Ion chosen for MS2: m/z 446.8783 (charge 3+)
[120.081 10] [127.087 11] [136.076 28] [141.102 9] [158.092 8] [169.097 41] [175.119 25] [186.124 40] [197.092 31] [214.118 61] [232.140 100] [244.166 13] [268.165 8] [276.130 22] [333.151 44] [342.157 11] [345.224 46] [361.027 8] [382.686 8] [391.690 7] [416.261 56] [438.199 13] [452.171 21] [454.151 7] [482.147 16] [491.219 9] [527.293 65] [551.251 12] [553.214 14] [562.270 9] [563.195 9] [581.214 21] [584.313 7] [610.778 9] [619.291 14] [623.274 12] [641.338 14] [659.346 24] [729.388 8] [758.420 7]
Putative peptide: unknown
Precursor neutral mass: 1337.613 Da

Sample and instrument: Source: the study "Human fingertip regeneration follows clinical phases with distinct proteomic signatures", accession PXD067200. The sample was sourced from Homo sapiens. Human fingertip amputations were treated with a silicone finger cap with a reservoir from which wound fluid was collected at regular intervals during regeneration. Wound fluid proteomes were profiled by gel-based LC-MS/MS to characterize four clinically defined regeneration phases (coagulation, hypergranulation, proliferation, epithelialization). Each wound fluid sample was separated on a gel and cut into several regions that were measured separately. Conditions of this sample: material: wound fluid; clinical group: fingertip amputation wound; treatment: silicone finger cap. Proteins were subjected to digestion with trypsin. Mass spectrometer used: Q Exactive HF.